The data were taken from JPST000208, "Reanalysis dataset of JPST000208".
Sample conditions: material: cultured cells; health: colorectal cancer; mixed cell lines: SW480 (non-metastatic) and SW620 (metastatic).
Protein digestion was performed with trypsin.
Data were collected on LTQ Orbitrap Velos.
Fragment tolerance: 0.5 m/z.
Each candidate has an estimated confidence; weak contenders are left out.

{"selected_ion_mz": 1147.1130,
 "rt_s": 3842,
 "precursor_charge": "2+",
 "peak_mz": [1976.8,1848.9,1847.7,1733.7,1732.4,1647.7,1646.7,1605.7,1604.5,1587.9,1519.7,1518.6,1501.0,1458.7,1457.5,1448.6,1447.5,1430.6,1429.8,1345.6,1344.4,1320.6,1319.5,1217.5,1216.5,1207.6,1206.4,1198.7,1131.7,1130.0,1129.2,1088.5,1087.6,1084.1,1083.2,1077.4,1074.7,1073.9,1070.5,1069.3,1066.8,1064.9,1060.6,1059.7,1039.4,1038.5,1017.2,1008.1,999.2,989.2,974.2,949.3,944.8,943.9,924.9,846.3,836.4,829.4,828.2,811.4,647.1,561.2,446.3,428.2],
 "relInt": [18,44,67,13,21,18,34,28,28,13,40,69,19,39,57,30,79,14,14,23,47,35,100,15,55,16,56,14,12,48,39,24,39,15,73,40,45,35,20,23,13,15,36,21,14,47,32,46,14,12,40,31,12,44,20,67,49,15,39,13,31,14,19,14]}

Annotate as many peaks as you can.
446.3	y4
561.2	y5
647.1	b5
828.2	b7-H2O
836.4	y7
846.3	b7
949.3	y8
974.2	b8
1017.2	y17^2
1038.5	b17^2
1069.3	b9-H2O
1073.9	b18^2 or y18^2
1077.4	y9
1087.6	b9
1088.5	b9+i
1198.7	b10-H2O
1206.4	y10
1207.6	y10+i
1216.5	b10
1217.5	b10+i
1319.5	y11
1320.6	y11+i
1344.4	b11
1345.6	b11+i
1447.5	y12
1448.6	y12+i
1457.5	b12
1458.7	b12+i
1518.6	y13
1519.7	y13+i
1604.5	b13
1605.7	b13+i
1646.7	y14
1647.7	y14+i
1847.7	b15
1976.8	b16

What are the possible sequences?
FIEQEKAKLEQLFQDEVAK
P(correct): 0.99
Could also be: none in contention

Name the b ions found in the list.
b5, b7, b8, b9, b10, b11, b12, b13, b15, b16 and b17.

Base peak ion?
m/z 1319.5 = y11; the last 11 residues (LEQLFQDEVAK), charge 1+.

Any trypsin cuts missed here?
Missed cleavage count: 2; located after K6 and K8.